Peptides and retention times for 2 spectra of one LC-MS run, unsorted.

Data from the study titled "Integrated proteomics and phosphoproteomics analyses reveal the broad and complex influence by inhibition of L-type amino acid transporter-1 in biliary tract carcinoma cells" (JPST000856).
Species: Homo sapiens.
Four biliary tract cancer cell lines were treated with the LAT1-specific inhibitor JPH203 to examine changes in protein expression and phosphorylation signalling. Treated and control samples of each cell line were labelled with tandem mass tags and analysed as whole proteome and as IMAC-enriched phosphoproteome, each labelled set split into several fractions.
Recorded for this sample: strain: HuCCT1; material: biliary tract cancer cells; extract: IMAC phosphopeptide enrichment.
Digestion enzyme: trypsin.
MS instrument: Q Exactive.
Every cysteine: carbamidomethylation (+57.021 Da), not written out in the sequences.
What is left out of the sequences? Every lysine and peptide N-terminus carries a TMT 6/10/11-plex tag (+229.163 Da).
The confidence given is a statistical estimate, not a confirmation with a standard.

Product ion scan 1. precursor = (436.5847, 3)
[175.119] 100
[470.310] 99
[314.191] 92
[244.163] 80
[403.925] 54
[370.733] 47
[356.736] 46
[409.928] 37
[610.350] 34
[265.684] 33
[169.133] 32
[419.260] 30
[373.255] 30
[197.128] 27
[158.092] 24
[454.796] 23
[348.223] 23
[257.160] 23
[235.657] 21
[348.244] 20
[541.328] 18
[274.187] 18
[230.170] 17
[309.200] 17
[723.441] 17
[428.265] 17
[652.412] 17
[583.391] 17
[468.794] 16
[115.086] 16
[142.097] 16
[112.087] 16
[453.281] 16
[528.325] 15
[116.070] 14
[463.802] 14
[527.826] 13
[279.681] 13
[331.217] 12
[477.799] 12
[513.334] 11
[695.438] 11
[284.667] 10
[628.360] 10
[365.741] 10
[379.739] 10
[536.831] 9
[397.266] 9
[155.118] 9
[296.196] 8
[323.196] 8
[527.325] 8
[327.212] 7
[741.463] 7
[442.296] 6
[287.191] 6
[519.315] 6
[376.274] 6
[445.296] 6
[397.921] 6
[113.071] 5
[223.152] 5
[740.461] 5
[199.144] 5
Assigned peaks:
- 175.119: y_1 +R
- 274.187: y_2 +V
- 373.255: y_3 +V
- 470.310: y_4 +P
- 235.657: y_4^2+
- 583.391: y_5 +L
- 331.217: b_1 +T
- 244.163: b_2^2+ +R
- 279.681: b_3^2+ +A
- 158.092: y_1-NH3
- 257.160: y_2-NH3
- 453.281: y_4-NH3
- 652.412: y_6-H3PO4
- 541.328: b_3-NH3
- 314.191: b_4-H3PO4^2+
- 740.461: b_5-H3PO4
- 370.733: b_5-H3PO4^2+
- 419.260: b_6-H3PO4^2+
- 468.794: b_7-H3PO4^2+
- 403.925: p-H3PO4^3+
- 169.133: int PV-CO
- 197.128: int PV
- 199.144: int VV
- 296.196: int PVV
- 112.087: immonium R-NH3
- 230.170: whole tag
Peptide: TRAS[Phospho]LPVVR
Confidence in the match: 99%
Recorded at 51.2 min

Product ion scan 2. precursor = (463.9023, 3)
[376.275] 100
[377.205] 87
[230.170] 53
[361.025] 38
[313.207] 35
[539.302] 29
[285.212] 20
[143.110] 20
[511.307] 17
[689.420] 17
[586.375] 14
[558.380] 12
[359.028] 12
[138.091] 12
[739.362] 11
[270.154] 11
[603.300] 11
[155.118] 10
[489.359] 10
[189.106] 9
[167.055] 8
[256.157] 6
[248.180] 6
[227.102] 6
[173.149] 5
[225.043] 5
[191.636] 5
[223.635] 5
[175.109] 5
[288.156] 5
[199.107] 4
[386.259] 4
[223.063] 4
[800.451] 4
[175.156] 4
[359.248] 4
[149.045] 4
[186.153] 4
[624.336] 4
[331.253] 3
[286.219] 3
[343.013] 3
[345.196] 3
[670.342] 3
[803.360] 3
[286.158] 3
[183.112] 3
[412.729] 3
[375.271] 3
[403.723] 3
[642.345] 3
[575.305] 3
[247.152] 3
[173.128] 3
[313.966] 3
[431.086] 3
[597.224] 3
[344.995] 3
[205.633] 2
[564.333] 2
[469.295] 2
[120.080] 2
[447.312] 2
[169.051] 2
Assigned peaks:
- 376.275: y_1 +K
- 489.359: y_2 +I
- 377.205: b_1 +M[Oxidation]
- 603.300: b_3 +PE
- 359.248: y_1-NH3
- 558.380: y_3-H3PO4
- 689.420: y_4-H3PO4
- 539.302: b_3-CH4SO
- 670.342: b_4-CH4SO
- 803.360: b_5-H3PO4
- 575.305: a_3
- 230.170: whole tag
Peptide: M[Oxidation]PEMS[Phospho]IK
Confidence in the match: 99%
Recorded at 59.9 min